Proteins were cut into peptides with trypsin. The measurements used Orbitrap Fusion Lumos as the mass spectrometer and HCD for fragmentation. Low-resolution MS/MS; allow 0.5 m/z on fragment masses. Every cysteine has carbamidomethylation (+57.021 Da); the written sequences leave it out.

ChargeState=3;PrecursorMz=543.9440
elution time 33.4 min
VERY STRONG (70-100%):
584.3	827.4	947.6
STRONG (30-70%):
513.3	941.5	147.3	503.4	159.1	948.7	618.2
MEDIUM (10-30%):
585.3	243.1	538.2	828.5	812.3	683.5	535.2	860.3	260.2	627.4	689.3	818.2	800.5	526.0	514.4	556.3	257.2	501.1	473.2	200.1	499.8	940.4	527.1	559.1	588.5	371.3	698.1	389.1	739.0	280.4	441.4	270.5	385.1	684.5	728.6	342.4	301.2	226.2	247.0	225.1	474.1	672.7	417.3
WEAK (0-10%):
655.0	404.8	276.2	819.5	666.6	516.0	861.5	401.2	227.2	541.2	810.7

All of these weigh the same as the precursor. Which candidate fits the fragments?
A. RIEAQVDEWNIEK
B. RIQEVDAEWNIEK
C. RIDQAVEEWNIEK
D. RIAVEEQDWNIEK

Option C.

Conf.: 99%
Interpreted peaks:
- y1, 147.3
- imm(W), 159.1
- b4(2+), 257.2
- y2, 276.2
- b6(2+), 342.4
- y3-H2O, 371.3
- b3, 385.1
- y3, 389.1
- y4, 503.4
- b4, 513.3
- b4 iso1, 514.4
- precursor-H2O(3+), 538.2
- b5, 584.3
- b5 iso1, 585.3
- b6, 683.5
- b6 iso1, 684.5
- y5, 689.3
- b7, 812.3
- y6, 818.2
- b8, 941.5
- y7, 947.6
- y7 iso1, 948.7